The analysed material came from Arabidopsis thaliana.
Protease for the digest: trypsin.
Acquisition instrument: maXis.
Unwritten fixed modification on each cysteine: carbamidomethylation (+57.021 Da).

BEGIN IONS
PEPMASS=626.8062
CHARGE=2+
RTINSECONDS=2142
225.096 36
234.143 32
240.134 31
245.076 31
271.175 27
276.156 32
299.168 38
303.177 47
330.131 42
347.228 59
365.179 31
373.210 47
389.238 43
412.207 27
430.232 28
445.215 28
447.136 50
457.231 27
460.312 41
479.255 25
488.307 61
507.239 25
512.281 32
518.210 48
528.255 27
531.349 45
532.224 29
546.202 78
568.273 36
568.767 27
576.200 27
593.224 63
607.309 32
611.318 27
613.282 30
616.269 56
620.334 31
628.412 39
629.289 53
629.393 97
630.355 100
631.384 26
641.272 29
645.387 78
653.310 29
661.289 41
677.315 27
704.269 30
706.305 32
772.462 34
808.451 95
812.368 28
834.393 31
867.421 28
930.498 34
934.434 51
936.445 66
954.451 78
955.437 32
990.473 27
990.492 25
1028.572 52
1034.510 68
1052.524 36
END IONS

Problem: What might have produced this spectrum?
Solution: AEDEYNALISK
Probability: 0.99

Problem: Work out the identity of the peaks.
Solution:
y_2 +SK: 234.143
y_3 +I: 347.228
y_4 +L: 460.312
y_5 +A: 531.349
y_6 +N: 645.387
y_7 +Y: 808.451
y_9 +DE: 1052.524
y_9-H2O: 1034.510

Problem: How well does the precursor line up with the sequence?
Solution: Calc. m/z 626.8064, error -0.4 ppm.